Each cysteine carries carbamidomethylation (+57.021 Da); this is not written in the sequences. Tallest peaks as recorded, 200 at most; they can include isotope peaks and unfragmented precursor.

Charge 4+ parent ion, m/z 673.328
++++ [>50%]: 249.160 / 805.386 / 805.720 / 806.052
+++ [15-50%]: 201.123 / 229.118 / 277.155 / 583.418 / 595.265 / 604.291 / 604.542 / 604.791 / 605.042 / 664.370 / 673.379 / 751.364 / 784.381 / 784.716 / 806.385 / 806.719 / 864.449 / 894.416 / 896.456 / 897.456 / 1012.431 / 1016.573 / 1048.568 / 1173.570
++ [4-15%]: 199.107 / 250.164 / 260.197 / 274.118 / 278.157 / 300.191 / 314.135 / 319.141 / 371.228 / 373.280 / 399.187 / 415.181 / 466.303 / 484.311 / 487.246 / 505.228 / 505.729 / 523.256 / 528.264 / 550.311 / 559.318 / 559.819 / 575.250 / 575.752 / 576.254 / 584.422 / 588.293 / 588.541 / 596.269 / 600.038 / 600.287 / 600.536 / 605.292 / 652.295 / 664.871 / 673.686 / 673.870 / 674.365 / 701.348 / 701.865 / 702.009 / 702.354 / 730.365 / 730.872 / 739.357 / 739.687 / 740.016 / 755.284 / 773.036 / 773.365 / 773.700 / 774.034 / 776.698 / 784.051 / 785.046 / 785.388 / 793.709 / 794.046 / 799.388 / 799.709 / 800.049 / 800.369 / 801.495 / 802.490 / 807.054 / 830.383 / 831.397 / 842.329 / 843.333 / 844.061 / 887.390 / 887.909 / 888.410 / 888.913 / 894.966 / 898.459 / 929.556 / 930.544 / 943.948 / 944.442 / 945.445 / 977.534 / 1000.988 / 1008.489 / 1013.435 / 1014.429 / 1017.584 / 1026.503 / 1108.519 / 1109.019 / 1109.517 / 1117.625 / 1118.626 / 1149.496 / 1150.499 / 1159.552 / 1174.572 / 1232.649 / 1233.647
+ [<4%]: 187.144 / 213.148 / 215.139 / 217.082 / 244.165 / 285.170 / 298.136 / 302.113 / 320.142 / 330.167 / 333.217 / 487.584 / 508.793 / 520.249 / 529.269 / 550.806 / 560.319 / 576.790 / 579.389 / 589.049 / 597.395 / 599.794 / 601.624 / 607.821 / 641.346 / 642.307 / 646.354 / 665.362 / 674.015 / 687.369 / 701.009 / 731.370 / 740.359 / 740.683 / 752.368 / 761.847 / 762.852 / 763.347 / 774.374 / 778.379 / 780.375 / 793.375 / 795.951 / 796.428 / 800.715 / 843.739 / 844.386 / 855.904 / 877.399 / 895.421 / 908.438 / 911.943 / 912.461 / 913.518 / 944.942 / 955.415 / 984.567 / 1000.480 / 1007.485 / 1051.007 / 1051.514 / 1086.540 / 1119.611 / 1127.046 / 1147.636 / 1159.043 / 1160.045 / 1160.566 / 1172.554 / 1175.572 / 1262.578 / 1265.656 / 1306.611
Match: YLPTDTLLNHM(ox)LIHGLSCPYCR [0.99]
Mods: oxidation on M11
Formula: C118H184N32O34S3
Theoretical neutral mass: 2689.2815 Da
Matched intensity: 45%
Backbone bonds with an ion: 14 of 21
From protein: Activity-dependent neuroprotector homeobox protein (ADNP, Q9H2P0)
Residues: 497-518
Protein's organism: Homo sapiens
Observed mass: 2689.283 Da
Matched peaks:
  595.265 y4
  298.136 y4^2
  842.329 y6
  955.415 y7
  1012.431 y8
  1149.496 y9
  575.250 y9^2
  1262.578 y10
  761.847 y12^2
  830.383 y13^2
  943.948 y15^2
  1000.480 y16^2
  1051.007 y17^2
  701.009 y17^3
  1108.519 y18^2
  739.357 y18^3
  1159.043 y19^2
  773.036 y19^3
  805.386 y20^3
  604.291 y20^4
  277.155 b2
  911.943 y15-CH4SO^2
  1127.046 y19-CH4SO^2
  249.160 a2
  314.135 int. PTD
  330.167 int. DTL
  415.181 int. PTDT
  528.264 int. PTDTL
  250.164 a2 isotope
  278.157 b2 isotope
  529.269 int. PTDTL isotope
  575.752 y9^2 isotope
  576.254 y9^2 2nd isotope
  596.269 y4 isotope
  604.542 y20^4 isotope
  604.791 y20^4 2nd isotope
  605.042 y20^4 3rd isotope
  701.348 y17^3 isotope
  739.687 y18^3 isotope
  740.016 y18^3 2nd isotope
  773.365 y19^3 isotope
  773.700 y19^3 2nd isotope
  774.034 y19^3 3rd isotope
  805.720 y20^3 isotope
  806.052 y20^3 2nd isotope
  806.385 y20^3 3rd isotope
  843.333 y6 isotope
  944.442 y15^2 isotope
  944.942 y15^2 2nd isotope
  1013.435 y8 isotope
  1051.514 y17^2 isotope
  1109.019 y18^2 isotope
  1109.517 y18^2 2nd isotope
  1150.499 y9 isotope
  1159.552 y19^2 isotope
  1160.045 y19^2 2nd isotope

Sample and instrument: The material is from Homo sapiens. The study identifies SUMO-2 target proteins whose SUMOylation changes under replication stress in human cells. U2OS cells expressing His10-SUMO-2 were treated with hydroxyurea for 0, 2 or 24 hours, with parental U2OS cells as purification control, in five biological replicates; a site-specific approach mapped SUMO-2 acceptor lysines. Sample details: strain: U2OS; treatment: hydroxyurea; time: 2 h; extract: His10-SUMO-2 conjugate purification (denaturing). Enzyme: trypsin. How were the ions fragmented? By HCD.